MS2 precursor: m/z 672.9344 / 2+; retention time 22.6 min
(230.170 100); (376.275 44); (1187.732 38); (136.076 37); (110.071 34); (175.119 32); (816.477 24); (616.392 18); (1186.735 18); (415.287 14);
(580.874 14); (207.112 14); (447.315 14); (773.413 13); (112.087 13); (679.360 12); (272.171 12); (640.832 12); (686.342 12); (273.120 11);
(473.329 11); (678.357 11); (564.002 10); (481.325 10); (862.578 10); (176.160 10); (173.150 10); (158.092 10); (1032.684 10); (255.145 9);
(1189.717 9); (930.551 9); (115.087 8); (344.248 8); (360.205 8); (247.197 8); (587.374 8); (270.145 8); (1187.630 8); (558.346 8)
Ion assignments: cleaved tag (230.170), y1 (376.275), y4 2+ (481.325), y6 2+ (580.874), y7 2+ (616.392), y3 (862.578), y5 (1032.684)
Candidate sequences: {"IAQAVEK[TMT6plex]K[TMT6plex]": "very strong"}
Mods: a TMT 6/10/11-plex tag on K7 and a TMT 6/10/11-plex tag on K8
Formula: C55[13C]8H111N13[15N]2O16
Theoretical neutral mass: 1343.8542 Da
Mass error: +0.0 ppm
Bond coverage: 6 of 7
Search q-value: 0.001
Taxon: Mus musculus
Stretches of unproven order: E6-K7

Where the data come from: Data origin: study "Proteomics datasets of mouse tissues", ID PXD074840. Sample from Mus musculus. The protein sample was treated with trypsin for digestion. Measured on Orbitrap Exploris 240 (HCD).